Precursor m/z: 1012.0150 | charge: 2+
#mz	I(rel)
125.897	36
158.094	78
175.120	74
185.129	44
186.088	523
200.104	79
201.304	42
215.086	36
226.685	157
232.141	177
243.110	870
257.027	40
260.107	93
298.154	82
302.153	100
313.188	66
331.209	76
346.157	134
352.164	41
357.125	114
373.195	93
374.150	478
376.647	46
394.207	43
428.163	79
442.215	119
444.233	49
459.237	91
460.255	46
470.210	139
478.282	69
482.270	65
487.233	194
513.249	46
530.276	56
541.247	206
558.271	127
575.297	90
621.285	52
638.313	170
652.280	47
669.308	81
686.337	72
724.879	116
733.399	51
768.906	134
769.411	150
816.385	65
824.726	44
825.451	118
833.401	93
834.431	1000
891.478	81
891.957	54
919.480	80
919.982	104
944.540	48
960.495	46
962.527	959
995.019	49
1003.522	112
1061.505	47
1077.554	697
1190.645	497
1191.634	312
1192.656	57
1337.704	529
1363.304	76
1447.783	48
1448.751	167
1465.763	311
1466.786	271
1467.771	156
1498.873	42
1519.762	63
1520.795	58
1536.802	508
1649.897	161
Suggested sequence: NAGMLAQFIDKPVC[Carbamidomethyl]FVGR
Posterior probability: 99%
Modifications: carbamidomethylation on C14 | Chemical formula: C90H143N25O24S2 | Explained intensity: 80% | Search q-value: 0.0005 | Protein match: Replication protein A 14 kDa subunit (RPA3, P35244) | Location: 13-30 | Species: Homo sapiens | Precursor neutral mass: 2022.015 Da | Termini: one end was not made by the enzyme | Residues whose order the peaks leave open: N1-A2, P12-V13
Peaks accounted for: 158.094 = a2; 175.120 = y1; 185.129 = internal LA; 186.088 = b2; 200.104 = internal AQ; 232.141 = y2; 243.110 = b3; 260.107 = internal VC[Carbamidomethyl]; 302.153 = internal GML; 313.188 = internal LAQ; 331.209 = y3; 346.157 = a4; 357.125 = b4-NH3; 373.195 = internal AGML; 374.150 = b4; 459.237 = a5; 460.255 = internal LAQF; 470.210 = b5-NH3; 478.282 = y4; 487.233 = b5; 530.276 = y9-H2O^2+; 541.247 = b6-NH3; 558.271 = b6; 621.285 = y5-NH3; 638.313 = y5; 669.308 = b7-NH3; 686.337 = b7; 724.879 = y12-NH3^2+; 768.906 = y13^2+; 769.411 = y13^2+ 13C; 816.385 = b8-NH3; 825.451 = y14^2+; 833.401 = b8; 834.431 = y7; 919.480 = y16^2+; 919.982 = y16^2+ 13C; 962.527 = y8; 1061.505 = b10; 1077.554 = y9; 1190.645 = y10; 1337.704 = y11; 1448.751 = y12-NH3; 1465.763 = y12; 1519.762 = y13-NH3; 1536.802 = y13; 1649.897 = y14

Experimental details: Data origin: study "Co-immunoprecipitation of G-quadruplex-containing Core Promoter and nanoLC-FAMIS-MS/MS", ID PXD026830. Species sampled: Homo sapiens. Sample conditions: strain: HEK293T; material: nuclear extract; extract: pull-down with biotinylated G4-containing core promoter DNA; treatment: vehicle (DMSO). The protease here was trypsin. These are HCD spectra acquired on Orbitrap Exploris 480.